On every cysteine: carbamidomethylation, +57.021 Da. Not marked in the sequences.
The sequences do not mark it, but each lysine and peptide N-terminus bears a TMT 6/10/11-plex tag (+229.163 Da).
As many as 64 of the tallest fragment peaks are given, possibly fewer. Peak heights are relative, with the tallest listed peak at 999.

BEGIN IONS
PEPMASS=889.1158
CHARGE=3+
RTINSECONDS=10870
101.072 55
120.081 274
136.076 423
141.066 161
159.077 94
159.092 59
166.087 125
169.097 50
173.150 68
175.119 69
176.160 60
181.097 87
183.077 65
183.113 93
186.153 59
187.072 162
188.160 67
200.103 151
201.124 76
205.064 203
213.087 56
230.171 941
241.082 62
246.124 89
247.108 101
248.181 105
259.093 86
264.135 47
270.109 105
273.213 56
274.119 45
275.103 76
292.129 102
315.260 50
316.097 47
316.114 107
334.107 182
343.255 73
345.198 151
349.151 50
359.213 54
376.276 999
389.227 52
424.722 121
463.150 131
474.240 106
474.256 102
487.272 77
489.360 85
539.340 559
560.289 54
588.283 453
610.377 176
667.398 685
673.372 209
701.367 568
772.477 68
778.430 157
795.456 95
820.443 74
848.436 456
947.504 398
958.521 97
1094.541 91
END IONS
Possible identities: {"DENIFVM(ox)GEEVAQYQGAYK": 0.99}
Modified residues: oxidation on M7; Molecular formula: C113[13C]8H183N25[15N]2O38S; Calculated mass: 2664.3147 Da; Precursor error: +4.1 ppm; Cleavages seen: 13 of 18; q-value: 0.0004
Peak annotations:
ion	m/z
y1	376.276
whole tag	230.171
y4	667.398
b4	701.367
y2	539.340
b5	848.436
b3	588.283
imm(Y)	136.076
b6	947.504
imm(F)	120.081
a4	673.372
internal M(ox)G	205.064
internal M(ox)GE	334.107
y3	610.377
internal GE	187.072
y5-NH3	778.430
internal AQ	200.103
b1	345.198
internal M(ox)GEE	463.150
internal GEE	316.114
b2	474.240
internal QY	292.129
y6	958.521
y5	795.456
internal GE-CO	159.077
b7	1094.541
internal EE	259.093
a5	820.443
internal EE-H2O	241.082
imm(Q)	101.072
a3	560.289
internal YQG	349.151
internal QY-CO	264.135
internal M(ox)GE-H2O	316.097

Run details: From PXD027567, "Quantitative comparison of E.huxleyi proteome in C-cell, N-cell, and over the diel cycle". Sample from Emiliania huxleyi. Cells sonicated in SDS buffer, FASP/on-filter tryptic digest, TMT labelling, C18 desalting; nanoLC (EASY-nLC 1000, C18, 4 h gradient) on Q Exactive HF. Peptides were generated by digestion with trypsin. Tandem mass spectra were obtained on Q Exactive HF by means of HCD fragmentation.